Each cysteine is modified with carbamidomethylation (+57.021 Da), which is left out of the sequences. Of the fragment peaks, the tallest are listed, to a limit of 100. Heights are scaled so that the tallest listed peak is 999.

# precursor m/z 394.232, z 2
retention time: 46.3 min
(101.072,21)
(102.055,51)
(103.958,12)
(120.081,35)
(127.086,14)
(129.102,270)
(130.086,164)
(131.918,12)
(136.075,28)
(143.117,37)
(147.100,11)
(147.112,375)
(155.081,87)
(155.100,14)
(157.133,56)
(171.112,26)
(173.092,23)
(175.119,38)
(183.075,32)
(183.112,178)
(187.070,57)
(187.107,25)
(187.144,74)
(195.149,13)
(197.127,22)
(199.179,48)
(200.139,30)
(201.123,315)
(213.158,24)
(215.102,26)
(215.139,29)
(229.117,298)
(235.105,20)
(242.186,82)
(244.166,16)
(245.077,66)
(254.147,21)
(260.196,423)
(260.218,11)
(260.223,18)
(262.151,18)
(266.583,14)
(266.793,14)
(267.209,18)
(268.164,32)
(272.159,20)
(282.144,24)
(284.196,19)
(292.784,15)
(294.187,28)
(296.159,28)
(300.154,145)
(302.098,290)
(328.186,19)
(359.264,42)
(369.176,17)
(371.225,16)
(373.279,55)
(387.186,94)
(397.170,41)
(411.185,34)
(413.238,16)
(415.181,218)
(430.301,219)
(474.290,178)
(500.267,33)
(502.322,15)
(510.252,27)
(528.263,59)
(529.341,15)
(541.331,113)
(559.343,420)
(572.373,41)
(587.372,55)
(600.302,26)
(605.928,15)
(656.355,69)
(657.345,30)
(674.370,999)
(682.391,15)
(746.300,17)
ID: LDEGLLK, 0.75; LDAEVLK, 0.20
Neutral mass: 786.449 Da
Fragment assignments (best match): 674.370 (y6+); 260.196 (y2+); 559.343 (y5+); 147.112 (y1+); 201.123 (a2+); 229.117 (b2+); 302.098 (internal DEG); 129.102 (y1-H2O+); 430.301 (y4+); 415.181 (b4+); 130.086 (y1-NH3+); 300.154 (internal EGL); 541.331 (y5-H2O+); 387.186 (a4+); 242.186 (y2-H2O+); 656.355 (y6-H2O+); 245.077 (internal DE); 528.263 (b5+); 187.070 (internal EG); 373.279 (y3+); 102.055 (imm E); 397.170 (b4-H2O+); 143.117 (internal GL-CO); 500.267 (a5+); 657.345 (y6-NH3+); 510.252 (b5-H2O+); 171.112 (internal GL); 282.144 (internal EGL-H2O); 284.196 (internal GLL); 413.238 (internal EGLL)

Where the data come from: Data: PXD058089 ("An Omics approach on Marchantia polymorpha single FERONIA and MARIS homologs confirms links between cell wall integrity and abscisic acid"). The sample was sourced from Marchantia polymorpha. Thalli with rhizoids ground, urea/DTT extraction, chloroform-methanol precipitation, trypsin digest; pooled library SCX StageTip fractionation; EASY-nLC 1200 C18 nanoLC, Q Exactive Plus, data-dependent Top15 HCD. Recorded for this sample: run type: fraction series; material: thallus with rhizoids; pooled conditions: Tak-1, Tak-2, Mpfer-1, Mpmri-1; extract: strong cation exchange fractionation; fraction: SCX fraction 5. Proteins were cut into peptides with trypsin. The instrument was Q Exactive Plus, and the fragmentation method was HCD.